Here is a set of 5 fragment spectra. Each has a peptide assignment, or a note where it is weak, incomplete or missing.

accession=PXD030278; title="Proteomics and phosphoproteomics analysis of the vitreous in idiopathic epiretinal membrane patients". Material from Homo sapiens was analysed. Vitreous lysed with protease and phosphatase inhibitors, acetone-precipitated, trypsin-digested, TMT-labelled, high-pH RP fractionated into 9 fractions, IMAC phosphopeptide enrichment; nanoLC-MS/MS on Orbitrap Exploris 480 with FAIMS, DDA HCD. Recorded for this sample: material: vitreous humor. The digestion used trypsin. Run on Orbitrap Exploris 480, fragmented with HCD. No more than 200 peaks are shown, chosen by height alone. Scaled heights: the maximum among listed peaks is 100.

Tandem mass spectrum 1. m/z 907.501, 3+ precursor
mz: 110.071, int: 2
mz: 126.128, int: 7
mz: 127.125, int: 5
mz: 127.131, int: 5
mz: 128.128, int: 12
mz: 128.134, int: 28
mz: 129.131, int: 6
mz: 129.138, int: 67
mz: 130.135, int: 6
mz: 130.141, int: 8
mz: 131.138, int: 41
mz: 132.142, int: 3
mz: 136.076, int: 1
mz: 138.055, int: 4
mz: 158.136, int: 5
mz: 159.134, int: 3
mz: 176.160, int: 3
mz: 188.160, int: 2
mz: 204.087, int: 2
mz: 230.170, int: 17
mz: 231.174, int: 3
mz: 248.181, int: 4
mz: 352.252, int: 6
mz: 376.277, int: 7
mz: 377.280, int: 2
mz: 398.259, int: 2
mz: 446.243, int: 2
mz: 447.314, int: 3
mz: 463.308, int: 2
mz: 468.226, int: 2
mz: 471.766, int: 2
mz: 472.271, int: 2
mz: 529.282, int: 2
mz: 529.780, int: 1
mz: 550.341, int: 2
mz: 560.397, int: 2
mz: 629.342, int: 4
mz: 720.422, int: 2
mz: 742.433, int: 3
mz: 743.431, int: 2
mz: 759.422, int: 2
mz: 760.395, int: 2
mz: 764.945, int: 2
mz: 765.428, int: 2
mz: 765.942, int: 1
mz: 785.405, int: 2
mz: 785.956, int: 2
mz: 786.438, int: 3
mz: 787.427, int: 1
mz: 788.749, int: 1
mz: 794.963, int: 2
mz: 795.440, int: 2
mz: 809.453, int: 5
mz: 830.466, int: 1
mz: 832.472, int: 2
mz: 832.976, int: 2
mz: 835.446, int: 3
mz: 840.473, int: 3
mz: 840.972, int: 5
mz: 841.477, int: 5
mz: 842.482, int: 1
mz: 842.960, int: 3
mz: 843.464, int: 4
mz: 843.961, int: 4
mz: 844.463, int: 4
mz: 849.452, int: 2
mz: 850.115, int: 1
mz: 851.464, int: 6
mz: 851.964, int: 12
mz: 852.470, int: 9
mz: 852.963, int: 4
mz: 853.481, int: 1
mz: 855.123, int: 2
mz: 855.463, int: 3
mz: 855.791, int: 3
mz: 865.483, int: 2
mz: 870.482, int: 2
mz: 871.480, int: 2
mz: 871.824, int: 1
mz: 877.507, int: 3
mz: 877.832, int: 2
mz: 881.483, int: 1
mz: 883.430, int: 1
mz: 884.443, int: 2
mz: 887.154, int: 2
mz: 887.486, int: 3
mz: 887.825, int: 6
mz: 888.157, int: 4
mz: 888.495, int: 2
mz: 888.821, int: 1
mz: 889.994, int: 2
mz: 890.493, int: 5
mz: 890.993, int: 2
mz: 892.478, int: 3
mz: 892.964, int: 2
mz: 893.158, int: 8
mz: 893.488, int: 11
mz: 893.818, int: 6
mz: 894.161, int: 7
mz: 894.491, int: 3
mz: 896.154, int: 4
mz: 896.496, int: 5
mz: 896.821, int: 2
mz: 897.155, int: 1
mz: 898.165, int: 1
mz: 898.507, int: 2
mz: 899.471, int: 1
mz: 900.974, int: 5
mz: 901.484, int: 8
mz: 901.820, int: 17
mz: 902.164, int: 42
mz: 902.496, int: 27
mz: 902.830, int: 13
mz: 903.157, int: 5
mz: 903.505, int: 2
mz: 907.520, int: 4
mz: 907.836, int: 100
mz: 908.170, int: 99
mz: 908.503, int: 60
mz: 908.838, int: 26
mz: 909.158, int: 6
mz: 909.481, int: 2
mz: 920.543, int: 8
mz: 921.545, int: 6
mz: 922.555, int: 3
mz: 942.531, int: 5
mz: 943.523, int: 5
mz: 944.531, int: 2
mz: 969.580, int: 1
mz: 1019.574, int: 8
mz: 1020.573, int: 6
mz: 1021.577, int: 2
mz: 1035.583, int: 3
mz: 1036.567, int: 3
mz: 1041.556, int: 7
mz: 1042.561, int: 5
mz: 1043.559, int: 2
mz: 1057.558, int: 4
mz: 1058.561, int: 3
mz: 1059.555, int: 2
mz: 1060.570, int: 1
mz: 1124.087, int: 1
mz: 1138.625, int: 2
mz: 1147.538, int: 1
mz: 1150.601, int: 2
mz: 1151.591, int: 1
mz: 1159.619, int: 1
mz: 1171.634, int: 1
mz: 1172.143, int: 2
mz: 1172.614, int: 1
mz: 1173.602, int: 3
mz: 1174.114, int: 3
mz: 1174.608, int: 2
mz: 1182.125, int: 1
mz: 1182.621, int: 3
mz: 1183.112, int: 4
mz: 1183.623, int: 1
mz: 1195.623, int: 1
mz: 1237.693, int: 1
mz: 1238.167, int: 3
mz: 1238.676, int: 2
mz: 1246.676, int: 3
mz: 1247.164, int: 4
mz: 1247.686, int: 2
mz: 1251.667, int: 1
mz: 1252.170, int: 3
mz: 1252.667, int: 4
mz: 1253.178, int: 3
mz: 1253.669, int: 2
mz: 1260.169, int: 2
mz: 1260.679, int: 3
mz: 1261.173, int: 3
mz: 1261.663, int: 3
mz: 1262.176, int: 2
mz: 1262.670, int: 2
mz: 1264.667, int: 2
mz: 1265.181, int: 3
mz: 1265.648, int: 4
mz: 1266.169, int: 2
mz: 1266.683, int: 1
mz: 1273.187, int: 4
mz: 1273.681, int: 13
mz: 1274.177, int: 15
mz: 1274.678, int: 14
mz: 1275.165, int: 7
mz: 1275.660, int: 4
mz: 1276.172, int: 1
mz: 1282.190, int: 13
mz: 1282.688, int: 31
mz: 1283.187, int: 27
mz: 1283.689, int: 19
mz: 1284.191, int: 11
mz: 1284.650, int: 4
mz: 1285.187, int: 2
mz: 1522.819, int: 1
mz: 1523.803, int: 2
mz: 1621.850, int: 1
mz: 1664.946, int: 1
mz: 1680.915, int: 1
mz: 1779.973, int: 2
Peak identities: 376.277: y1+ +K[TMT6plex]; 447.314: y2+ +A; 560.397: y3+ +L; 720.422: y4+ +C[Carbamidomethyl]; 920.543: y6+ +TV; 1035.583: y7+ +D; 1150.601: y8+ +D; 840.473: y12++; 468.226: b2+ +[TMT6plex]-SE[Cation:Na]; 1041.556: b5+ +TK[TMT6plex]D; 785.956: b9++; 843.464: b10++ +D; 900.974: b11++ +D; 892.478: b11-NH3++; 901.484: p-H2O+++; 901.820: p-NH3+++; 230.170: intact tag; 126.128: reporter; 127.125: reporter; 127.131: reporter; 128.128: reporter; 128.134: reporter; 129.131: reporter; 129.138: reporter; 130.135: reporter; 130.141: reporter; 131.138: reporter; 132.142: reporter iso1; 231.174: intact tag iso1; 377.280: y1+ iso1; 840.972: y12++ iso1; 841.477: y12++ iso2; 843.961: b10++ iso1; 844.463: b10++ iso2; 921.545: y6+ iso1; 922.555: y6+ iso2; 1042.561: b5+ iso1; 1043.559: b5+ iso2
Rank 1: [TMT6plex]-SETK[TMT6plex]DLLFRDDTVC[Carbamidomethyl]LAK[TMT6plex] + a sodium ion in place of a proton (+21.982 Da) (site open)
Estimated confidence: 0.90
Other contenders: none in contention
Source protein: Serotransferrin (TF, P02787)

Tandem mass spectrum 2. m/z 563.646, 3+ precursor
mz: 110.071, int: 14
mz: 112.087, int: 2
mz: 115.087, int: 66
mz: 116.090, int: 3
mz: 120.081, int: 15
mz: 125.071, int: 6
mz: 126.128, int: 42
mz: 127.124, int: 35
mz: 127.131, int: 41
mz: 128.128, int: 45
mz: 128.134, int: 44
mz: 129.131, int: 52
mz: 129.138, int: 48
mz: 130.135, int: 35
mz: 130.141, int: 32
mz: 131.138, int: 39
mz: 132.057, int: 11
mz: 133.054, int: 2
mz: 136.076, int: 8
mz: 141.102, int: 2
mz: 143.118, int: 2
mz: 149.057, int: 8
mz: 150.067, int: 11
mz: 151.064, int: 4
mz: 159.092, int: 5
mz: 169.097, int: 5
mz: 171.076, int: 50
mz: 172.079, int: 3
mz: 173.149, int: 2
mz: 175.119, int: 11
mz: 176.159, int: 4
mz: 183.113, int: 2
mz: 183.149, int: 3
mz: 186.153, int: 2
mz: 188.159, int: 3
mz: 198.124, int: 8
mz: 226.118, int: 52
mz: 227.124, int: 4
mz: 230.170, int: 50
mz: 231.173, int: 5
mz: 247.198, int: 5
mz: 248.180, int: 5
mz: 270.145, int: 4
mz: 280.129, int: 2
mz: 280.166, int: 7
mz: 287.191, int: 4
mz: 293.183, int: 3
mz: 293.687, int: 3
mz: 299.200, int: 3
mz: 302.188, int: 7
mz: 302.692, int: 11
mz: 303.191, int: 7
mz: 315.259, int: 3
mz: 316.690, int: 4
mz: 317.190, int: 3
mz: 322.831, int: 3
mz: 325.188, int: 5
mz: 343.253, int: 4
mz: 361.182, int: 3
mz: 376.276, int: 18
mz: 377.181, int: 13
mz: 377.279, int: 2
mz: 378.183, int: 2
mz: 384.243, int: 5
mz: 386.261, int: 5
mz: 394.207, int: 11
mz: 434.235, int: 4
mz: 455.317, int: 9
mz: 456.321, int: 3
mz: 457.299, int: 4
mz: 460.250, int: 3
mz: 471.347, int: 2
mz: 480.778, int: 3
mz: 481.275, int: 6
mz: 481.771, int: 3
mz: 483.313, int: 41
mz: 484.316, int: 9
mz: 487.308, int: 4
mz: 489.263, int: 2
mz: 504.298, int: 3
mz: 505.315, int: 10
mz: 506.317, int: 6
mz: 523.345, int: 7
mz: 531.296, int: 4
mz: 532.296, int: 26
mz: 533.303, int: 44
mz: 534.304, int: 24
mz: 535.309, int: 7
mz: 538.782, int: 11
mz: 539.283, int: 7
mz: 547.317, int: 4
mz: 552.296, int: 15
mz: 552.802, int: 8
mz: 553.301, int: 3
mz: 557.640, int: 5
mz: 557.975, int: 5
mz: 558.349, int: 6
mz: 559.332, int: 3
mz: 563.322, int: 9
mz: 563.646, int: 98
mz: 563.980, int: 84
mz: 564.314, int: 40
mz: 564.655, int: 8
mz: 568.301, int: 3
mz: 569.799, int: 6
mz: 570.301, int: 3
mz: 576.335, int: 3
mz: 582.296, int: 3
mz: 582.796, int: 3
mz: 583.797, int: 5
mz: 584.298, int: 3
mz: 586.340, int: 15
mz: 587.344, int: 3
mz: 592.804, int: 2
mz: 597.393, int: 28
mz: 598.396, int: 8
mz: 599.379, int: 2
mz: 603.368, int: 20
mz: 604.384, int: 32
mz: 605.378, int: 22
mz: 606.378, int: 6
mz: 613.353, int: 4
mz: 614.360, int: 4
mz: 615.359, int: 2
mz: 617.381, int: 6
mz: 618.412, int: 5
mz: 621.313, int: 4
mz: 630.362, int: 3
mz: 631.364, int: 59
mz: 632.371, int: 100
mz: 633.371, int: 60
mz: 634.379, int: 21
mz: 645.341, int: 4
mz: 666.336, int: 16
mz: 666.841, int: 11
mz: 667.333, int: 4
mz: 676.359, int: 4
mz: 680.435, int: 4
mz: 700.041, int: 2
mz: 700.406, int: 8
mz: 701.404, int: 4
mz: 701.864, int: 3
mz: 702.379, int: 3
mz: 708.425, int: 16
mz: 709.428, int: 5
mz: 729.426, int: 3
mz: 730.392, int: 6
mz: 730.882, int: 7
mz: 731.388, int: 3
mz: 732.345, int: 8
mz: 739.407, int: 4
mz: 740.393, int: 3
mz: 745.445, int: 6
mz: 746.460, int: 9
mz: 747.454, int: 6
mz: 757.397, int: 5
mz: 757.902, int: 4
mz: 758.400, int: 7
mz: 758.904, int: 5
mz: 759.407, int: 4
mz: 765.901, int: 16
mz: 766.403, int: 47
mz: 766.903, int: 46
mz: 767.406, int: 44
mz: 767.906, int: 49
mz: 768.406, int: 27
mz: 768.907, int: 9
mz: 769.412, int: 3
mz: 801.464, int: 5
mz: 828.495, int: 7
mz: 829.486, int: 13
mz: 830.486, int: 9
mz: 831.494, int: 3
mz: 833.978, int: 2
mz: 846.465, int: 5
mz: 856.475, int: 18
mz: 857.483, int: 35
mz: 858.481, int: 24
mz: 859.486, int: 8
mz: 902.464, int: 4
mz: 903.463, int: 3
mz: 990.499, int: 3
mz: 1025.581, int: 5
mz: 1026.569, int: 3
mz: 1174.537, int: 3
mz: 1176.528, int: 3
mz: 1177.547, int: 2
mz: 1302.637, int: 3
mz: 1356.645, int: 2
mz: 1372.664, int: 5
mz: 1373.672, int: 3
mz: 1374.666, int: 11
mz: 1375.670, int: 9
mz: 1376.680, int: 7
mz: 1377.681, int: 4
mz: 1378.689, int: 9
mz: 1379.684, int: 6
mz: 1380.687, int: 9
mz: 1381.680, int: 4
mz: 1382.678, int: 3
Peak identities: 376.276: y1+ +K[TMT6plex]; 523.345: y2+ +F; 990.499: y7+; 552.296: y8++ +I; 645.341: y10++ +GE; 701.864: y11++ +L; 287.191: b1+ +[TMT6plex]-G; 457.299: b3+ +LG; 586.340: b4+ +E; 857.483: b7+ +ISA; 558.349: a4+; 557.640: p-H2O+++; 557.975: p-NH3+++; 563.646: p+++; 120.081: F immonium; 230.170: intact tag; 126.128: reporter; 127.124: reporter; 127.131: reporter; 128.128: reporter; 128.134: reporter; 129.131: reporter; 129.138: reporter; 130.135: reporter; 130.141: reporter; 131.138: reporter; 231.173: intact tag iso1; 377.279: y1+ iso1; 552.802: y8++ iso1; 553.301: y8++ iso2; 563.980: p+++ iso1; 564.314: p+++ iso2; 587.344: b4+ iso1; 858.481: b7+ iso1; 859.486: b7+ iso2
Rank 1: [TMT6plex]-GLGEISAASEFK[TMT6plex] and a sodium ion in place of a proton (+21.982 Da), position not fixed by the fragments
Estimated confidence: 0.40
Other contenders: none in contention

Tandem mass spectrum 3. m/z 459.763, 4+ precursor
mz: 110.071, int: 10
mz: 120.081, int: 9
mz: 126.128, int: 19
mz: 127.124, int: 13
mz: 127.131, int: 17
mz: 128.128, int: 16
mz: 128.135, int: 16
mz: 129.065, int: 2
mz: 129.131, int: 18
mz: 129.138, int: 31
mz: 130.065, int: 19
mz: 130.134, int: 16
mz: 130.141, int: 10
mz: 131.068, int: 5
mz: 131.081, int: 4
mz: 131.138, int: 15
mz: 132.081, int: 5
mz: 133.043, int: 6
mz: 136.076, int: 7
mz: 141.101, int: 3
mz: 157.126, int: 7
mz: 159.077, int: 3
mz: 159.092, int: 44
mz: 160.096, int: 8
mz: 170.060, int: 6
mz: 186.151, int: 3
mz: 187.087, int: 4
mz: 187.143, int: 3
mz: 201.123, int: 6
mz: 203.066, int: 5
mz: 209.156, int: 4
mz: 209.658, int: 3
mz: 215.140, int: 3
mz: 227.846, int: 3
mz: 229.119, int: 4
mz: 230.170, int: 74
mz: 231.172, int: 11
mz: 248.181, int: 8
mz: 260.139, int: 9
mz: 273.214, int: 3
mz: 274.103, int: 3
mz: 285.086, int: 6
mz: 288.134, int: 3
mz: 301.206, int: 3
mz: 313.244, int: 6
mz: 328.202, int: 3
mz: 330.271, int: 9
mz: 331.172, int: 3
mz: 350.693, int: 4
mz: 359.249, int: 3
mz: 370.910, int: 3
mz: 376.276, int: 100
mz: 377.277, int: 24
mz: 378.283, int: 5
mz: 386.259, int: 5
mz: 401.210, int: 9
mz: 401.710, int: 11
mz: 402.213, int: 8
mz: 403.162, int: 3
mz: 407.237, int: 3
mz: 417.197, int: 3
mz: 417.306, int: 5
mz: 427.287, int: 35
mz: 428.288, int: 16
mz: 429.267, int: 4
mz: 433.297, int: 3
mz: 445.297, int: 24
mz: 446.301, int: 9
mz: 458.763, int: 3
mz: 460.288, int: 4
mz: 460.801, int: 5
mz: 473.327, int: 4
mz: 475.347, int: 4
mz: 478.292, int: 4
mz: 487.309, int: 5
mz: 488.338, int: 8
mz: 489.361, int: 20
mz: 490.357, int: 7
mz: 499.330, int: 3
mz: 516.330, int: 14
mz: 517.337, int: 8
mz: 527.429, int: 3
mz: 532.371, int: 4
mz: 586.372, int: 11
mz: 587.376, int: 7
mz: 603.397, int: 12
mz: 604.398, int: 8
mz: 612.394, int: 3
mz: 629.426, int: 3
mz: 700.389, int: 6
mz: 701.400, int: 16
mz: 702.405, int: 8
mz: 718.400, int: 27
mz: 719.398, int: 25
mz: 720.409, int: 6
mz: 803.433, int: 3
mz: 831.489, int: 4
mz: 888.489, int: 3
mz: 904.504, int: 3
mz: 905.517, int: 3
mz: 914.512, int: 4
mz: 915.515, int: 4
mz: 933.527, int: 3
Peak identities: 376.276: y1+ +K[TMT6plex]; 489.361: y2+ +L; 603.397: y3+ +N; 904.504: y5+ +WD; 445.297: b2+ +K[TMT6plex]S; 516.330: b3+ +A; 718.400: b5+ +SD; 831.489: b6+ +L; 359.249: y1-NH3+; 586.372: y3-NH3+; 701.400: y4-NH3+; 427.287: b2-H2O+; 700.389: b5-H2O+; 350.693: b5-H2O++; 407.237: b6-H2O++; 914.512: b7-H2O+; 330.271: a1+; 417.306: a2+; 488.338: a3+; 131.081: internal SA-CO; 159.077: internal SA; 187.143: internal LT-CO; 201.123: internal DL-CO; 203.066: internal SD; 215.140: internal LT; 229.119: internal DL; 260.139: internal TW-CO; 274.103: internal ASD; 288.134: internal TW; 403.162: internal TWD; 417.197: internal SDLT; 159.092: W immonium; 230.170: intact tag; 126.128: reporter; 127.124: reporter; 127.131: reporter; 128.128: reporter; 128.135: reporter; 129.131: reporter; 129.138: reporter; 130.134: reporter; 130.141: reporter; 131.138: reporter; 160.096: W immonium iso1; 231.172: intact tag iso1; 377.277: y1+ iso1; 378.283: y1+ iso2; 428.288: b2-H2O+ iso1; 446.301: b2+ iso1; 517.337: b3+ iso1; 587.376: y3-NH3+ iso1; 604.398: y3+ iso1; 702.405: y4-NH3+ iso1; 719.398: b5+ iso1; 915.515: b7-H2O+ iso1
Rank 1: K[TMT6plex]SASDLTWDNLK[TMT6plex]
Estimated confidence: 0.70
Other contenders: [TMT6plex]-KSASDLTWDNLK[TMT6plex] (0.25)
The peaks do not settle the modification site.
Source protein: Serotransferrin (TF, P02787)

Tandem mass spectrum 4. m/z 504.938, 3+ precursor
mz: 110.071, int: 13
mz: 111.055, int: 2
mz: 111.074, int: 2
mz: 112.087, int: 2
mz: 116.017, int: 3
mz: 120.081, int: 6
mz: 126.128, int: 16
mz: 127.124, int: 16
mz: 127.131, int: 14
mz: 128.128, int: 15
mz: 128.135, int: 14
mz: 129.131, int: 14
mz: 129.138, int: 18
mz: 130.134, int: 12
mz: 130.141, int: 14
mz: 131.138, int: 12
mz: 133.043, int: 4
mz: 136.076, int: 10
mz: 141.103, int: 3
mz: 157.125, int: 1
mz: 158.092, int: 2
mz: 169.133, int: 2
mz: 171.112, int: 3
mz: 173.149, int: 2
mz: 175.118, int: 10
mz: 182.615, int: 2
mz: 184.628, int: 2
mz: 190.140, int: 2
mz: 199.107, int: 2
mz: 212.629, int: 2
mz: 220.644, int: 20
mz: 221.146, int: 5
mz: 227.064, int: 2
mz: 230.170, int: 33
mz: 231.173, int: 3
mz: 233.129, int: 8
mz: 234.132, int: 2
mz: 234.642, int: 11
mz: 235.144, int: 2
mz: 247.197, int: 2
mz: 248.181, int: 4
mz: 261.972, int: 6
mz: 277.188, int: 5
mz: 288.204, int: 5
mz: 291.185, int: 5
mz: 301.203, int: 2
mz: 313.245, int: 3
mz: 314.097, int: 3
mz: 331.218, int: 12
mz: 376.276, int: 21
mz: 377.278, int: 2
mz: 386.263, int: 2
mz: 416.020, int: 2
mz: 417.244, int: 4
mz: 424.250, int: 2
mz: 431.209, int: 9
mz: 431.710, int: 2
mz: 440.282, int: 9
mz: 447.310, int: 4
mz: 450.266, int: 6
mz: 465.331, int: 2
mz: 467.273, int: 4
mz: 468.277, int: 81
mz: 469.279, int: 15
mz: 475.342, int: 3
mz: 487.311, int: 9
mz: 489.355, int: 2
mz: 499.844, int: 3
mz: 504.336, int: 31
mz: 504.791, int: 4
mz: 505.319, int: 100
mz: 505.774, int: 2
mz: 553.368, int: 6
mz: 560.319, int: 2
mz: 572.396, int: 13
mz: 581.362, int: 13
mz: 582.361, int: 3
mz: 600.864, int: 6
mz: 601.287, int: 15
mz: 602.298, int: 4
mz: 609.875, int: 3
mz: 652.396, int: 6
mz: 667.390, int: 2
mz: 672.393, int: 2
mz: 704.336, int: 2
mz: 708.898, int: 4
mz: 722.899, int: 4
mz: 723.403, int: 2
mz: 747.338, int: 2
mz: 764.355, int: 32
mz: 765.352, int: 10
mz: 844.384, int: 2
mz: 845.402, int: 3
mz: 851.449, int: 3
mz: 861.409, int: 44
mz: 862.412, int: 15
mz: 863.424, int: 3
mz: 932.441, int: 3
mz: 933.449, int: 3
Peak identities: 175.118: y1+ +R; 288.204: y2+ +L; 417.244: y3+ +E; 601.287: y5+ +S[Dehydrated]D; 764.355: y6+ +Y; 861.409: y7+ +P; 431.209: y7++; 932.441: y8+ +A; 331.218: b1+ +[TMT6plex]-T; 468.277: b2+ +H; 234.642: b2++; 581.362: b3+ +L; 291.185: b3++; 652.396: b4+ +A; 158.092: y1-NH3+; 747.338: y6-NH3+; 844.384: y7-NH3+; 450.266: b2-H2O+; 440.282: a2+; 553.368: a3+; 314.097: internal S[Dehydrated]DE; 110.071: H immonium; 112.087: R-NH3 immonium; 136.076: Y immonium; 230.170: intact tag; 126.128: reporter; 127.124: reporter; 127.131: reporter; 128.128: reporter; 128.135: reporter; 129.131: reporter; 129.138: reporter; 130.134: reporter; 130.141: reporter; 131.138: reporter; 111.074: H immonium iso1; 231.173: intact tag iso1; 235.144: b2++ iso1; 431.710: y7++ iso1; 469.279: b2+ iso1; 582.361: b3+ iso1; 765.352: y6+ iso1; 862.412: y7+ iso1; 933.449: y8+ iso1
Rank 1: [TMT6plex]-THLAPYS[Dehydrated]DELR
Estimated confidence: 0.45
Other contenders: [TMT6plex]-THLAPYSD[Dehydrated]ELR (0.45)
The peaks do not settle the modification site.
Source protein: Apolipoprotein A-I (APOA1, P02647)

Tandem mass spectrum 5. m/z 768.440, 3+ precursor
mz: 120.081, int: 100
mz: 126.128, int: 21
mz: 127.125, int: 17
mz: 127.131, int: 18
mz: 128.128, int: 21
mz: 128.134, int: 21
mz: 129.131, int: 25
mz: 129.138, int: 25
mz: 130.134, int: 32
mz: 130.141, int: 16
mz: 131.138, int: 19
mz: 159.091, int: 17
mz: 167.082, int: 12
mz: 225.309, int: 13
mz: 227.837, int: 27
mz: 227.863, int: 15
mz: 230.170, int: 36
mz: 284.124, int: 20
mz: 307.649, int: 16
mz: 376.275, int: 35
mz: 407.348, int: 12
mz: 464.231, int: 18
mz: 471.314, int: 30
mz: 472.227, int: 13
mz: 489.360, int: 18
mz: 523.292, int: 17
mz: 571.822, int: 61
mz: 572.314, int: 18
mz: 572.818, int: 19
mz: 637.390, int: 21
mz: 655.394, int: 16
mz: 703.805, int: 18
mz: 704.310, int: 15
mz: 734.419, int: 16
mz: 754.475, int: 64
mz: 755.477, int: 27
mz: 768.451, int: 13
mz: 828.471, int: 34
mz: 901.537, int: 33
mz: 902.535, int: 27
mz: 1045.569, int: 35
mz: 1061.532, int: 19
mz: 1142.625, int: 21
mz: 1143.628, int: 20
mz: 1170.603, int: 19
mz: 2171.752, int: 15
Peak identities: 376.275: y1+ +K[TMT6plex]; 489.360: y2+ +L; 1045.569: y7+; 523.292: y7++; 1142.625: y8+ +P; 571.822: y8++; 471.314: b3+ +[TMT6plex]-VAA; 655.394: b5+ +PS; 754.475: b6+ +V; 901.537: b7+ +F; 637.390: b5-H2O+; 120.081: F immonium; 230.170: intact tag; 126.128: reporter; 127.125: reporter; 127.131: reporter; 128.128: reporter; 128.134: reporter; 129.131: reporter; 129.138: reporter; 130.134: reporter; 130.141: reporter; 131.138: reporter; 755.477: b6+ iso1; 902.535: b7+ iso1; 1143.628: y8+ iso1
Rank 1: [TMT6plex]-VAAPSVFIFPPSDEQLK[TMT6plex]
Estimated confidence: 0.99
Other contenders: none in contention
Theoretical neutral mass: 2302.2979 Da
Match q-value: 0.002